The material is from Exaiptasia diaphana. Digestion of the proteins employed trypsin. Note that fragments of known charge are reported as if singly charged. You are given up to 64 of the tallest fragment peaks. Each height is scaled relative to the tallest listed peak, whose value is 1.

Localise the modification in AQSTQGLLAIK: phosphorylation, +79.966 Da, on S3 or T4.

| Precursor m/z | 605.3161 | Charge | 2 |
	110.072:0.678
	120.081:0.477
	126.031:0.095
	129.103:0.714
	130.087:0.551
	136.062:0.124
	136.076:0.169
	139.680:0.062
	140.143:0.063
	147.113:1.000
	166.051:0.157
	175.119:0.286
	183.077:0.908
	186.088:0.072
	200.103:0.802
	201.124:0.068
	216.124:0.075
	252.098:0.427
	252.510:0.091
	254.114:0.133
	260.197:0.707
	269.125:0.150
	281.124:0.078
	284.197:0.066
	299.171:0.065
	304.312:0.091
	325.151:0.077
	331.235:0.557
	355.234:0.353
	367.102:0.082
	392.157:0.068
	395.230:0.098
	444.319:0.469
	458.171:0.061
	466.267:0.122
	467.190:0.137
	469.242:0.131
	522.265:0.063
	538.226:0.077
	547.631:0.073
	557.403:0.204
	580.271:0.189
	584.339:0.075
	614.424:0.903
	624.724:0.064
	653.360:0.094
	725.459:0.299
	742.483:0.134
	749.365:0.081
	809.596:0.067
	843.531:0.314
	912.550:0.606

Answer: S3 (AQS(+79.97)TQGLLAIK). The signal assigned to b3 at 367.102 and y8 at 843.531 is compatible with S3 and not with T4.

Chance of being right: 99%
Assigned peaks: {"y1-H2O": 129.103, "y1-NH3": 130.087, "y1": 147.113, "b2-NH3": 183.077, "internal QG": 186.088, "b2": 200.103, "y2": 260.197, "b3-H3PO4": 269.125, "internal GLL": 284.197, "internal QGL": 299.171, "y3": 331.235, "internal GLLA": 355.234, "b3": 367.102, "y4": 444.319, "y5": 557.403, "y6": 614.424, "y7-NH3": 725.459, "y7": 742.483, "y8": 843.531, "y9-H3PO4": 912.550}